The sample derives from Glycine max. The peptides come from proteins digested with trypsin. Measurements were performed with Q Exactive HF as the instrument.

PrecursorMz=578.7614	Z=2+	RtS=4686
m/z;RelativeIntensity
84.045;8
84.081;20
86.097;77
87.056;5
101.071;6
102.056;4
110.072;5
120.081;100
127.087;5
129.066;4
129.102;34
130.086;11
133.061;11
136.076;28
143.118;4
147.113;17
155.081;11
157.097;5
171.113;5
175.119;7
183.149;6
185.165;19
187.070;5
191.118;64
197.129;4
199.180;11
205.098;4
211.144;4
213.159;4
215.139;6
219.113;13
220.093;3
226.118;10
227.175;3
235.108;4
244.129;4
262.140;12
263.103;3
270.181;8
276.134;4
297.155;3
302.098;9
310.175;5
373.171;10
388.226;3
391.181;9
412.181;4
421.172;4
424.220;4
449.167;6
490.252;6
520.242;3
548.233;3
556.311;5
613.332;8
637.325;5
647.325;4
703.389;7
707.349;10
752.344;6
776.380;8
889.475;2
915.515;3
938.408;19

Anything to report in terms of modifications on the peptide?
None to report.

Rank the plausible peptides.
AFGEDFVEDK
Assignment confidence: 99%

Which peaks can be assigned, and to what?
120.081 = imm F, 191.118 = a2, 129.102 = y1-H2O, 84.081 = imm K-NH3, 938.408 = y8, 147.113 = y1, 219.113 = b2, 262.140 = y2, 130.086 = y1-NH3, 373.171 = y3-H2O, 391.181 = y3, 302.098 = internal GED, 84.045 = imm E-H2O, 752.344 = y6, 490.252 = y4, 449.167 = internal FGED, 637.325 = y5, 102.056 = imm E, 244.129 = y2-H2O, 276.134 = b3

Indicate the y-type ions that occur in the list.
y1, y2, y3, y4, y5, y6 and y8.